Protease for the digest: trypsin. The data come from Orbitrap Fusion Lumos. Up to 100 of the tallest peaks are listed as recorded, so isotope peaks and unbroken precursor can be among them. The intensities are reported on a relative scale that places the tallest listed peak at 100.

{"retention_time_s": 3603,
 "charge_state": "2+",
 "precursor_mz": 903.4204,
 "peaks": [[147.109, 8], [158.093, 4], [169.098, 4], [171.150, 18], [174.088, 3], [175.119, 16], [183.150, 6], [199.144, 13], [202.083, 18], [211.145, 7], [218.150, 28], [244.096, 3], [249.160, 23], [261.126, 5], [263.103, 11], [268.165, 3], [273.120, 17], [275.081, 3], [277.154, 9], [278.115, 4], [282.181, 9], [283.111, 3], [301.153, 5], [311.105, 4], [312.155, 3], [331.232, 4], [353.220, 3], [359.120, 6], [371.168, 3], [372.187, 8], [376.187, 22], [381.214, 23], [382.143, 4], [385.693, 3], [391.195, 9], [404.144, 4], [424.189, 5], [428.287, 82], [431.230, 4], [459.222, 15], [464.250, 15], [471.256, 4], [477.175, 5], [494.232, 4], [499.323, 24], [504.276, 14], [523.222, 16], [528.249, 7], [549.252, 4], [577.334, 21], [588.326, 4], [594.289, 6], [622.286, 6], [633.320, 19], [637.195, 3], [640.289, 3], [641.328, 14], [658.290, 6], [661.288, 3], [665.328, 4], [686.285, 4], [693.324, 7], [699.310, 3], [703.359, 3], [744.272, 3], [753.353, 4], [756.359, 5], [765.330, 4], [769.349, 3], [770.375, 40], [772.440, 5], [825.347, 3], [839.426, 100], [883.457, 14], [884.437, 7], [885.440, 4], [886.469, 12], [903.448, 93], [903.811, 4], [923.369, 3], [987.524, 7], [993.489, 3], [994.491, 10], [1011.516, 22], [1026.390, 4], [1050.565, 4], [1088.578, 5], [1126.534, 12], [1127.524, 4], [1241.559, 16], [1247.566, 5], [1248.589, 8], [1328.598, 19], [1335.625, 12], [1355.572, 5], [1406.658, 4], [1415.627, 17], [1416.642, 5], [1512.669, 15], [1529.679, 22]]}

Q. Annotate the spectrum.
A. y1 +R = 175.119; y4 +LTD = 504.276; y5 +E = 633.320; y6 +H = 770.375; y7 +L = 883.457; y8 +Q = 1011.516; y9 +D = 1126.534; y10 +D = 1241.559; y11 +S = 1328.598; y13 +NS = 1529.679; y13++ = 765.330; b2 +LY = 277.154; b3 +N = 391.195; b8 = 923.369; b12 = 1415.627; y1-NH3 = 158.093; y2-NH3 = 273.120; y6-NH3 = 753.353; y8-H2O = 993.489; y8-NH3 = 994.491; y13-NH3 = 1512.669; b12-H2O++ = 699.310; a2 = 249.160; int. DDQ = 359.120; int. DQLH = 494.232; b12 M+1 = 1416.642

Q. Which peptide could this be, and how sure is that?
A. LYNSSDDQLHELTDR
ID confidence: 0.99
Other candidates: nothing close
Probable co-eluting peptide: VVSNASC[+57.0215]TTNC[+57.0215]LAPLAK (2+, m/z 903.45): b2 = 199.144; y2 = 218.150; y3 = 331.232; y4 = 428.287; b5 = 471.256; y5 = 499.323; y9 = 987.524; y10 = 1088.578; y12 = 1335.625